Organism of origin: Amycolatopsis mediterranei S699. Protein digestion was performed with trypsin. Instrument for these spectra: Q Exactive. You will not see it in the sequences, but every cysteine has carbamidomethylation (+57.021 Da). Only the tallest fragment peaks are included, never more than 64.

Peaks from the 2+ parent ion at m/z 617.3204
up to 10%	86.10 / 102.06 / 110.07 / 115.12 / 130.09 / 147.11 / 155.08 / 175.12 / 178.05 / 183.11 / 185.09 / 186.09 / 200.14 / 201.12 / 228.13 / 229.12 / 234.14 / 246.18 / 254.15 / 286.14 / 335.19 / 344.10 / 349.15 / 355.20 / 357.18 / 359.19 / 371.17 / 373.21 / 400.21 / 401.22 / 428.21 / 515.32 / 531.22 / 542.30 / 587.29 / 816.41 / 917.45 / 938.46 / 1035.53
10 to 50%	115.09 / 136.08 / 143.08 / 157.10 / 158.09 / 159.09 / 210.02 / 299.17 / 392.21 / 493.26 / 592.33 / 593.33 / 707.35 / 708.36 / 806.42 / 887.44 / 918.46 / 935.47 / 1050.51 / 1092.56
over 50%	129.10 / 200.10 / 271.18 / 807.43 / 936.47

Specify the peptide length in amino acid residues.
Peptide length = 13 residues.

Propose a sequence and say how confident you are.
1) AAGVEVDVTGTSK [high]

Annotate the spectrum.
147.11,y1
234.14,y2
335.19,y3
392.21,y4
493.26,y5
592.33,y6
707.35,y7
806.42,y8
935.47,y9
143.08,b2
200.10,b3
299.17,b4
428.21,b5
129.10,y1-H2O
130.09,y1-NH3
917.45,y9-H2O
115.09,a2
271.18,a4
400.21,a5
228.13,internal AGV
286.14,internal GVE
357.18,internal AGVE
359.19,internal VTGT
102.06,Imm-E

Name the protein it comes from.
Large ribosomal subunit protein uL3 (rplC, A0A9R0NRA0), residues 107 to 119.

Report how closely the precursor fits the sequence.
Theoretical m/z = 617.3197, thus error = +1.1 ppm.

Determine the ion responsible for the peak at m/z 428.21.
m/z 428.21 is b5: the first 5 residues (AAGVE), charge 1+.

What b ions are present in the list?
b2, b3, b4 and b5.